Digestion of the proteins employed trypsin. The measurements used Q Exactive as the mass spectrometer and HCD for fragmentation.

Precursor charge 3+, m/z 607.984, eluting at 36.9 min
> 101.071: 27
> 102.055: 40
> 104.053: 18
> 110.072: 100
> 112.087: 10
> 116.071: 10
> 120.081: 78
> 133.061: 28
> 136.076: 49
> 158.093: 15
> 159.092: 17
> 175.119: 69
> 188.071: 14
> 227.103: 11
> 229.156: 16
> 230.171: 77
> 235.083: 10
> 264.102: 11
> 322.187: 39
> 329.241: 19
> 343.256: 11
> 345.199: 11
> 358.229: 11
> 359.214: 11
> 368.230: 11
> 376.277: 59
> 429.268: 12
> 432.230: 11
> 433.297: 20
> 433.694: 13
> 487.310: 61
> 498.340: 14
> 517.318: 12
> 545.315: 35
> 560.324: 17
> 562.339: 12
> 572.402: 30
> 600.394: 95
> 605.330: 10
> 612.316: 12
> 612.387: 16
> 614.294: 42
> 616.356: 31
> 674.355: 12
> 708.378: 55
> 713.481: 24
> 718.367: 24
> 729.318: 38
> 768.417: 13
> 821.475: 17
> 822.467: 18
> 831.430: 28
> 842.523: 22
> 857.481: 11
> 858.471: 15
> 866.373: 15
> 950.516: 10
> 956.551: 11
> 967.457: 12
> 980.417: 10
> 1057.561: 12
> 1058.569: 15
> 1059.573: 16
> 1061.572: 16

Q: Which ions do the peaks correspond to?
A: {"175.12": "y1 +R", "322.19": "y2 +F", "614.29": "y4 +YE", "729.32": "y5 +D", "866.37": "y6 +H", "433.69": "y6++", "980.42": "y7 +N", "329.24": "b1 +(tmt)-V", "487.31": "b3 +TG", "600.39": "b4 +L", "713.48": "b5 +I", "842.52": "b6 +E", "956.55": "b7 +N", "158.09": "y1-NH3", "572.40": "a4", "102.06": "immonium E", "110.07": "immonium H", "112.09": "immonium R-NH3", "120.08": "immonium F", "136.08": "immonium Y", "230.17": "intact tag"}

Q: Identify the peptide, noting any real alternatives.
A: (tmt)-VTGLIENHDYEFR
Posterior probability: 99%
Runners-up: nothing close

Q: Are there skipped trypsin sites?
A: It has none.

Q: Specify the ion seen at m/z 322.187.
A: Ion: y2. m/z: 322.187. Corresponds to the last 2 residues (FR), charge 1+.

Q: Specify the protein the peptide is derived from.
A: Titin (TTN, Q8WZ42), residues 23725 to 23737.